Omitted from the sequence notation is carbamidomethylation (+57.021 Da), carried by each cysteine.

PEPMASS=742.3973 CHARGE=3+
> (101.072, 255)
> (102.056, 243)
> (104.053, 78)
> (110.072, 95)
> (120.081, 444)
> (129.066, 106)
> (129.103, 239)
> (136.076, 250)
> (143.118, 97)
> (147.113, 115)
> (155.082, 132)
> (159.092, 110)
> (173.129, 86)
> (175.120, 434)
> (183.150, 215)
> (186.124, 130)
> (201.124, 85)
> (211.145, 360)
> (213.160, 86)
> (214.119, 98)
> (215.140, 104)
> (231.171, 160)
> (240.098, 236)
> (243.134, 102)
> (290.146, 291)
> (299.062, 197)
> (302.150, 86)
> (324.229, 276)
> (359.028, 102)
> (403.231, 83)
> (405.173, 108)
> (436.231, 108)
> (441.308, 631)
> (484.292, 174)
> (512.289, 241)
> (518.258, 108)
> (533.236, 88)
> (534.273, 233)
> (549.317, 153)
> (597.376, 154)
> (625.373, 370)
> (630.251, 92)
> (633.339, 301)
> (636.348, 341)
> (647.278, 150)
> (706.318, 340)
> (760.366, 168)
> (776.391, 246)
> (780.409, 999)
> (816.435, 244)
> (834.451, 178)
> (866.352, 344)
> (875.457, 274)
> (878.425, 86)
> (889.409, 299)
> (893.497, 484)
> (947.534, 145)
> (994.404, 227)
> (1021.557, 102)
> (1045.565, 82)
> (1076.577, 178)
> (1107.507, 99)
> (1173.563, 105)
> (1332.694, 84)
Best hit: NALHLSPTIEQQIFVMVER
Est. probability: 0.99
Lower-ranked matches: -
Modifications: none
Precursor mass error: +1.2 ppm
Intensity explained: 39%
Bond coverage: 13 of 18
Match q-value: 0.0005
Stretches of unproven order: N1-H4, P7-T8, V17-E18
Marked peaks:
101.07,immonium Q
102.06,immonium E
104.05,immonium M
110.07,immonium H
120.08,immonium F
175.12,y1
403.23,y3
436.23,b4
534.27,y4
549.32,b5
633.34,y5
636.35,b6
780.41,y6
816.44,b8-18
834.45,b8
893.50,y7
947.53,b9
1021.56,y8
1076.58,b10
1332.69,b12

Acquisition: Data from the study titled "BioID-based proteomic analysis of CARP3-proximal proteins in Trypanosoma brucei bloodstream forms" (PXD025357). The sample derives from Trypanosoma brucei. The sample: material: cells; time: bloodstream form. Proteins were cut into peptides with trypsin. MS instrument: Q Exactive. Fragments with a clear isotope pattern were recalculated as singly charged ions.